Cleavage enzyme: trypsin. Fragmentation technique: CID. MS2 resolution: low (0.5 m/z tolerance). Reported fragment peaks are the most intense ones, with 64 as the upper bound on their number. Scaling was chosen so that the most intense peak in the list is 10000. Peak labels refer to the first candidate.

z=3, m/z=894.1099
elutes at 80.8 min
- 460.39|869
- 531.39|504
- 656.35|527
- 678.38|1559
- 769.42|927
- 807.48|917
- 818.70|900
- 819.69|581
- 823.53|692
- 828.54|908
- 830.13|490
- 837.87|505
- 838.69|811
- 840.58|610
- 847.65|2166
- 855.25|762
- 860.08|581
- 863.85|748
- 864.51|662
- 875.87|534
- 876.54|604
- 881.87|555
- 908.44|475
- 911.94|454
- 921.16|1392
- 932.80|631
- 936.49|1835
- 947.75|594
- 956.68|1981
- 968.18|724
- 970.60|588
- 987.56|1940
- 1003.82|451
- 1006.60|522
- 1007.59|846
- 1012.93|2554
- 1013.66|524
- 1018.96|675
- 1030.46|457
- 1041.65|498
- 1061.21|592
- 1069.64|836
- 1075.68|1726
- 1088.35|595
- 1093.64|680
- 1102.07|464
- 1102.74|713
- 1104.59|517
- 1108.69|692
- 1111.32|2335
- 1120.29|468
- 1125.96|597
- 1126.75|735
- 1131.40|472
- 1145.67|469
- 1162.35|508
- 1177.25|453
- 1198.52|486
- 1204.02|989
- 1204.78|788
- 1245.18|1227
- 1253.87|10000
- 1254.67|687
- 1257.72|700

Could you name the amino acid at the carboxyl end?
Residue: arginine (R).

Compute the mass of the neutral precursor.
A neutral mass of 2679.308 Da follows from (m/z − 1.00728) × 3.

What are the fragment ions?
y4 = 460.39, y5 = 531.39, y6 = 678.38, y7 = 807.48, y8 = 936.49, y9 = 1007.59, y10 = 1108.69, y15++ = 818.70, y16++ = 847.65, y17++ = 921.16, y18++ = 956.68, y19++ = 1012.93, y20++ = 1069.64, y22++ = 1177.25, b6 = 656.35, b7 = 769.42, b8 = 840.58, b9 = 987.56, b12 = 1257.72, b20++ = 1075.68, b23++ = 1204.02, b24++ = 1253.87, b8-NH3 = 823.53, b9-NH3 = 970.60, b16-H2O++ = 828.54, b21++ or y21-H2O++ = 1111.32

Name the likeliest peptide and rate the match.
DVLNTLLAFGNVDAETAEEFADAVR [high]